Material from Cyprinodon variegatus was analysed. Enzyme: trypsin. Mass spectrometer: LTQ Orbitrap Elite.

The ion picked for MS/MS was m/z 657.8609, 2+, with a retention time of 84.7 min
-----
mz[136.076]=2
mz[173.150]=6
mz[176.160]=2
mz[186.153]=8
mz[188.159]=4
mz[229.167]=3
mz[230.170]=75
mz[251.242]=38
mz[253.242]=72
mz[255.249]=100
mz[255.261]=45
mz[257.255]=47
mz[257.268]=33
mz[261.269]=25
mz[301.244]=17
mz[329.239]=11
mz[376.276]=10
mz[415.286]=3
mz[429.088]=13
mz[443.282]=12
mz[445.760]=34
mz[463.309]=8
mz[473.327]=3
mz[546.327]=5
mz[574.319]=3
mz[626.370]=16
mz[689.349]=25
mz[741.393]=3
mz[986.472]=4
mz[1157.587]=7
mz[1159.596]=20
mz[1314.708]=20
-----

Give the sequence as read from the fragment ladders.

With m/z 657.8609 and charge 2+, the precursor has a neutral mass of 1313.707 Da.

y series read C-terminus first; origin at water plus a proton (19.018):
y1 376.276: +357.258 = K(+229.16)
y2 463.309: +87.033 = S
y3 626.370: +163.061 = Y
y4 741.393: +115.023 = D
y6 986.472: +245.079 = a gap (could be M + N, in either order)
Spacing between the final y ion and MH+: 328.24 = V with the terminal +229.16

b ions, from the N-terminus, starting at a proton (1.007):
b1 329.239: +328.232 = V with the terminal +229.16
b2 443.282: +114.043 = N
b3 574.319: +131.037 = M
b4 689.349: +115.030 = D
Interval from the last b ion to the full peptide (MH+ less H2O): 607.35 = an unread stretch

[+229.1629]-VNMDYSK[+229.1629] matches; calculated mass 1313.706 Da.

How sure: 99%
Assignments:
immonium Y: 136.076
whole tag: 230.170
a1: 301.244
b1: 329.239
y1: 376.276
a2: 415.286
b2: 443.282
y2: 463.309
a3: 546.327
b3: 574.319
y3: 626.370
b4: 689.349
y4: 741.393
y6: 986.472
p: 1314.708